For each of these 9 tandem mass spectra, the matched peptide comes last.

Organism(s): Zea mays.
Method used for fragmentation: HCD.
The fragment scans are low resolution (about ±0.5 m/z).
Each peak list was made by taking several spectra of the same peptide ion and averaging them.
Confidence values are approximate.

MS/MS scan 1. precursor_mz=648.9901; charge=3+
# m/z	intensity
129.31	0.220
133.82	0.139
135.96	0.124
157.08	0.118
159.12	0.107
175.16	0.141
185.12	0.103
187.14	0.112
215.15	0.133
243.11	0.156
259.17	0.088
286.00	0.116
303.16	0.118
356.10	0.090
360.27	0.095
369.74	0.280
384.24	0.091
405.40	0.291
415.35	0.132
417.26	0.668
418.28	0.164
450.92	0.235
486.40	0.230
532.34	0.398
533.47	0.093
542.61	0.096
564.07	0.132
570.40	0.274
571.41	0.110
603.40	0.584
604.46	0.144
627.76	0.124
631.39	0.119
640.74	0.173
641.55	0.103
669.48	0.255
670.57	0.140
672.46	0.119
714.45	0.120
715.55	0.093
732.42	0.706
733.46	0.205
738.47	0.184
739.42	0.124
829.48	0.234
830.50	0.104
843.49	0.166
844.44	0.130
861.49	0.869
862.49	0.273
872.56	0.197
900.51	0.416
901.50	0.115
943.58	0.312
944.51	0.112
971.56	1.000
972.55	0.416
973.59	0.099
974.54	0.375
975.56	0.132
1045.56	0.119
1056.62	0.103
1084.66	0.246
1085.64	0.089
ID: RVQ(+0.98)GKVC(+57.02)AALEEADGGGAR (0.99)
Modified residues: deamidation on Q3 and carbamidomethylation on C7
Backbone bonds with an ion: 13 of 18
Residues the ladder does not order: R1-K5, G17-A18
Annotated peaks:
ion	m/z
y1	175.16
y3	303.16
y4	360.27
y5	417.26
y6	532.34
y7	603.40
y8	732.42
y9	861.49
y10	974.54
y11	1045.56
b5	570.40
b5++	286.00
b6	669.48
b7	829.48
b7++	415.35
b8	900.51
b8++	450.92
b9	971.56
b9++	486.40
b10	1084.66
a8	872.56
y5 M+1	418.28
y6 M+1	533.47
b5 M+1	571.41
y7 M+1	604.46
b6 M+1	670.57
y8 M+1	733.46
b7 M+1	830.50
y9 M+1	862.49
b8 M+1	901.50
b9 M+1	972.55
y10 M+1	975.56
b10 M+1	1085.64

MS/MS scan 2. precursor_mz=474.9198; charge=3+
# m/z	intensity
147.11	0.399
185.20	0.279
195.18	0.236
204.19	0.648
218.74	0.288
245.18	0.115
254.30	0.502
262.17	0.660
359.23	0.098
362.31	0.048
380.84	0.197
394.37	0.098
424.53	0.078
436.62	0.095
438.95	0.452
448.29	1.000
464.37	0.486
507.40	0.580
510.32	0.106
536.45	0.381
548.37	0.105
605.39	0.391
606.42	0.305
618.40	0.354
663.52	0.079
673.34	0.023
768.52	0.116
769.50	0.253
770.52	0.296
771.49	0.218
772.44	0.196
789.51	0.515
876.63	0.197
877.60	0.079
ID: RLHGAVGNAVADDK (0.99)
Modified residues: none
Backbone bonds with an ion: 8 of 13
Residues the ladder does not order: R1-H3, A5-V6, G7-N8, A11-D12
Annotated peaks:
ion	m/z
y1	147.11
y2	262.17
y4	448.29
y6	618.40
y8	789.51
b3++	204.19
b4	464.37
b9	876.63
b9++	438.95
y2-NH3	245.18
y3-H2O	359.23
b7-H2O	673.34
b8-H2O++	394.37
a5	507.40
a7	663.52
b9 M+1	877.60

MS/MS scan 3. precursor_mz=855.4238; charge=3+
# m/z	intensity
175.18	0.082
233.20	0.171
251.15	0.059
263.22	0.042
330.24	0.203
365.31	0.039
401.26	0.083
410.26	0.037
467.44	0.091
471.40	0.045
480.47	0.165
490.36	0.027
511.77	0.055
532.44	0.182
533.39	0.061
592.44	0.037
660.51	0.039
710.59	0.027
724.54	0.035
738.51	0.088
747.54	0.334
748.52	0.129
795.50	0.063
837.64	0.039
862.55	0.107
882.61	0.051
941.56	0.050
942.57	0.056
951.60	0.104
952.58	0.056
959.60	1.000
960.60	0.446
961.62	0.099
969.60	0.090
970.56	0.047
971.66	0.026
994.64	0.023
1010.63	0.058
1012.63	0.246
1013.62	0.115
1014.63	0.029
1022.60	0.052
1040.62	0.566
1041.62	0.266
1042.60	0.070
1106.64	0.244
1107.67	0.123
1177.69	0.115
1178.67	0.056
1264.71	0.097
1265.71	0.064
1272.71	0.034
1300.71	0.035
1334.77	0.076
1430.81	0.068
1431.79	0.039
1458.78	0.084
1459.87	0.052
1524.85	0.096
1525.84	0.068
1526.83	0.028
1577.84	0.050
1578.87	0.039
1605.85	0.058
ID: RIYSAFGSSAPYSAFPDSQPFLR (0.99)
Modified residues: none
Backbone bonds with an ion: 14 of 22
Residues the ladder does not order: R1-F6, P11-Y12, P20-L22
Annotated peaks:
ion	m/z
y1	175.18
y4	532.44
y5	660.51
y6	747.54
y7	862.55
y8	959.60
y8++	480.47
y9	1106.64
y10	1177.69
y11	1264.71
y13	1524.85
b6	738.51
b7	795.50
b8	882.61
b9	969.60
b10	1040.62
b12	1300.71
b14	1458.78
b15	1605.85
y8-NH3	942.57
b9-H2O	951.60
b10-H2O	1022.60
a6	710.59
a10	1012.63
y4 M+1	533.39
y6 M+1	748.52
y8 M+1	960.60
b9 M+1	970.56
b10 M+1	1041.62
y9 M+1	1107.67
y10 M+1	1178.67
y11 M+1	1265.71
b14 M+1	1459.87
y13 M+1	1525.84

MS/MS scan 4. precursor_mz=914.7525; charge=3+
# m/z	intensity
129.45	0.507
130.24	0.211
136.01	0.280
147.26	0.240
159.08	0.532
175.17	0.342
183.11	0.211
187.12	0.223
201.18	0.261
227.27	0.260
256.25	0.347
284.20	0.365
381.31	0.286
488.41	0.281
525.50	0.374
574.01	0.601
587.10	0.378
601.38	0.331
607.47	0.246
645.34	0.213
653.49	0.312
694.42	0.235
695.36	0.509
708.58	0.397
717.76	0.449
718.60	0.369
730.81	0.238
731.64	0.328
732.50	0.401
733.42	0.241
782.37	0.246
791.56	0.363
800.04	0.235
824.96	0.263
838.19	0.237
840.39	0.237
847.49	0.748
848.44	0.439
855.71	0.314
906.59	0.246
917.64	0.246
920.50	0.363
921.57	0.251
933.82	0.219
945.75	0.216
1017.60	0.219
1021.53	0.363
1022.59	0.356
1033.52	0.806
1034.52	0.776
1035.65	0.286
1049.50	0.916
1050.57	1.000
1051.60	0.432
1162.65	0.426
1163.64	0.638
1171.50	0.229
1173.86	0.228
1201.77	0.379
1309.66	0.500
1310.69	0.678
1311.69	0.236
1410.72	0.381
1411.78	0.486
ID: SHRPESPEEPWTFEWDEDSLLR (0.99)
Modified residues: none
Backbone bonds with an ion: 16 of 21
Residues the ladder does not order: S1-H2, P4-E5, P7-E8, E17-D18
Annotated peaks:
ion	m/z
y1	175.17
y3++	201.18
y4	488.41
y6	732.50
y7	847.49
y8	1033.52
y9	1162.65
y10	1309.66
y11	1410.72
y20+++	840.39
b3	381.31
b5	607.47
b6	694.42
b8	920.50
b9	1049.50
b9++	525.50
b10++	574.01
b12++	717.76
b14++	855.71
b19++	1171.50
Imm-W	159.08
y6 M+1	733.42
y7 M+1	848.44
b8 M+1	921.57

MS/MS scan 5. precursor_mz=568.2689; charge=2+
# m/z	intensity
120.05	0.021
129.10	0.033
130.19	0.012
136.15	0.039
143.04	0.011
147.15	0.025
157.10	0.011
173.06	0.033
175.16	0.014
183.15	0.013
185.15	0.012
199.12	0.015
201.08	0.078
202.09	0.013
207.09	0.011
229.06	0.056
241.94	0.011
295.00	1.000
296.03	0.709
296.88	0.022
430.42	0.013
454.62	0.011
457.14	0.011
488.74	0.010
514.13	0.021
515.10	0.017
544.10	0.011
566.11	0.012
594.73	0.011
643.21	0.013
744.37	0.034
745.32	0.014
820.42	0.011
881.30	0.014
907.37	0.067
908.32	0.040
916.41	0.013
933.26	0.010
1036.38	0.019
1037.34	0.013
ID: VEYTEGYFK (0.90)
Modified residues: none
Backbone bonds with an ion: 4 of 8
Residues the ladder does not order: V1-E2, T4-E5, G6-F8
Annotated peaks:
ion	m/z
y1	147.15
y4	514.13
y6	744.37
y7	907.37
b2	229.06
y1-H2O	129.10
a2	201.08
Imm-F	120.05
Imm-Y	136.15
y6 M+1	745.32
y7 M+1	908.32

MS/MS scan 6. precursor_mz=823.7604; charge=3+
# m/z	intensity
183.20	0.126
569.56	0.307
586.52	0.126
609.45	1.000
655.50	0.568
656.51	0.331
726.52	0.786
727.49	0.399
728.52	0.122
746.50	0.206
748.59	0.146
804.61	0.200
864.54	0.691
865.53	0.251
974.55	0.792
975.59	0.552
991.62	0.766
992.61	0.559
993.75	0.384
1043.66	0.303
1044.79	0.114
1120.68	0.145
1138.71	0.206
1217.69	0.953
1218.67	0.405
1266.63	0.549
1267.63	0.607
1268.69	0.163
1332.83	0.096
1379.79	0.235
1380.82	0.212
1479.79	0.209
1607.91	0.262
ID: RGSC(+57.02)SVVDLYELVQHAGNVLPR (0.90)
Modified residues: carbamidomethylation on C4
Backbone bonds with an ion: 8 of 21
Residues the ladder does not order: R1-V7, D8-L9, Q14-H15, G17-R22
Annotated peaks:
ion	m/z
y6	655.50
y7	726.52
y9	991.62
y12	1332.83
y13++	748.59
b7	746.50
b9	974.55
b10++	569.56
b11	1266.63
b12	1379.79
y7 M+1	727.49
b9 M+1	975.59
y9 M+1	992.61
b12 M+1	1380.82

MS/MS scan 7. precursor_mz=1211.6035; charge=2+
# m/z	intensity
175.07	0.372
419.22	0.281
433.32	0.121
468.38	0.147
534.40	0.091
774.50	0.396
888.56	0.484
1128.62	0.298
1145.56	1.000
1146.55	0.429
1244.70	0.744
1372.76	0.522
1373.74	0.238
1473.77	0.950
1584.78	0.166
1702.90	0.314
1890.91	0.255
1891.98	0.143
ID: VAITFTSTQTQVQEDGGAIGGWR (0.90)
Modified residues: none
Backbone bonds with an ion: 8 of 22
Residues the ladder does not order: V1-F5, T6-S7, T8-Q9, Q13-E14, D15-W22
Annotated peaks:
ion	m/z
y1	175.07
y9	888.56
y11	1145.56
y12	1244.70
y13	1372.76
y14	1473.77
y16	1702.90
y18	1890.91
y11-NH3	1128.62
y15-NH3	1584.78
y11 M+1	1146.55
y13 M+1	1373.74
y18 M+1	1891.98

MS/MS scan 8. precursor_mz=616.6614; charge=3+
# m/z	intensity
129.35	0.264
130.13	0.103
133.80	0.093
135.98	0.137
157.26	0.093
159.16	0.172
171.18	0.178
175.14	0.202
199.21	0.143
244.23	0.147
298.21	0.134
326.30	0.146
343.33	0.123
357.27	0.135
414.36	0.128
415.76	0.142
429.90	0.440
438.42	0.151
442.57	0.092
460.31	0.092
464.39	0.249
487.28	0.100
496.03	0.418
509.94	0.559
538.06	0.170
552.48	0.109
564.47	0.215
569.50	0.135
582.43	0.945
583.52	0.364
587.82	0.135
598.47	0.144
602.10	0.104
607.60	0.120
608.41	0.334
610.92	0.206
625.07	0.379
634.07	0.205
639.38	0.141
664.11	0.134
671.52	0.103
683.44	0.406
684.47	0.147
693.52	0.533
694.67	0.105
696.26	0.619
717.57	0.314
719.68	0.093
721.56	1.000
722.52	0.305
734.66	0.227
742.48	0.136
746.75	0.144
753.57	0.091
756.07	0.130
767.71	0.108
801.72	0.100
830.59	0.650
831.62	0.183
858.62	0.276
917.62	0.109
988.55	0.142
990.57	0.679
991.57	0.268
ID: RVTPPGLHC(+57.02)FTPAAPAR (0.99)
Modified residues: carbamidomethylation on C9
Backbone bonds with an ion: 10 of 16
Residues the ladder does not order: R1-T3, P4-G6, P12-A13, P15-A16
Annotated peaks:
ion	m/z
y1	175.14
y3	343.33
y4	414.36
y6	582.43
y7	683.44
y8	830.59
y8++	415.76
y9	990.57
y9++	496.03
y14++	746.75
b3	357.27
b6	608.41
b7	721.56
b8	858.62
b8++	429.90
b9++	509.94
b11++	634.07
b14++	753.57
y3-NH3	326.30
b11-H2O++	625.07
a7	693.52
y10++ or y6-H2O	564.47
precursor-H2O+++	610.92
y7 M+1	684.47
b7 M+1	722.52
y8 M+1	831.62
y9 M+1	991.57

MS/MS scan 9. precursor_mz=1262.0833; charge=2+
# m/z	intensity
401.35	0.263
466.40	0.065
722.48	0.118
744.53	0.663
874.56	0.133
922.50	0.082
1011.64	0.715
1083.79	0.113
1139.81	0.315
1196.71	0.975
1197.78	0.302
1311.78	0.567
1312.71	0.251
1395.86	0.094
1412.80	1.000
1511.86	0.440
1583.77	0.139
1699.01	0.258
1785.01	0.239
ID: TNYSSDASGEVTDGGAAPVASSVPQR (0.90)
Modified residues: none
Backbone bonds with an ion: 10 of 25
Residues the ladder does not order: T1-S4, S5-A7, S8-E10, G15-A16, P18-V19, A20-R26
Annotated peaks:
ion	m/z
y7	744.53
y10	1011.64
y12	1139.81
y13	1196.71
y14	1311.78
y15	1412.80
y16	1511.86
y19	1785.01
b4	466.40
b17	1583.77
y9-H2O	922.50
y15-NH3	1395.86
b7-NH3	722.48
y13 M+1	1197.78
y14 M+1	1312.71